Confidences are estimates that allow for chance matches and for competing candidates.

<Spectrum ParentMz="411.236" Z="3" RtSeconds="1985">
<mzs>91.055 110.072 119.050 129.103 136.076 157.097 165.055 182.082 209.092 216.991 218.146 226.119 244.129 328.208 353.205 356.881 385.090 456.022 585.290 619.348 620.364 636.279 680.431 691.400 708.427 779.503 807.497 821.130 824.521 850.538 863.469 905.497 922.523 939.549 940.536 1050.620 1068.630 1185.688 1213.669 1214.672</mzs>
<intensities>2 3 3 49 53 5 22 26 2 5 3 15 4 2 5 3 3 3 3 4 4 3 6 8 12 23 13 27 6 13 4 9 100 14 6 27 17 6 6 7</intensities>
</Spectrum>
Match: RGRPLGAVDKY (90%)
Mods: none | Monoisotopic mass: 1230.6833 Da | Share of listed intensity explained: 55% | Order taken from the database: R1-A7
Explained peaks: 922.52 (b9), 136.08 (immonium Y), 1050.62 (b10), 182.08 (y1), 779.50 (a8), 807.50 (b8), 708.43 (b7), 905.50 (b9-NH3), 691.40 (b7-NH3), 680.43 (a7), 353.21 (b3-NH3), 244.13 (internal DK), 620.36 (b6-NH3)

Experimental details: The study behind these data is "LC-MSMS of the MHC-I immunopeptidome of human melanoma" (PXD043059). Species sampled: Homo sapiens. Sample conditions: extract: MHC class I immunoprecipitated peptides. The peptides were measured without protease digestion. Acquired on orbitrap.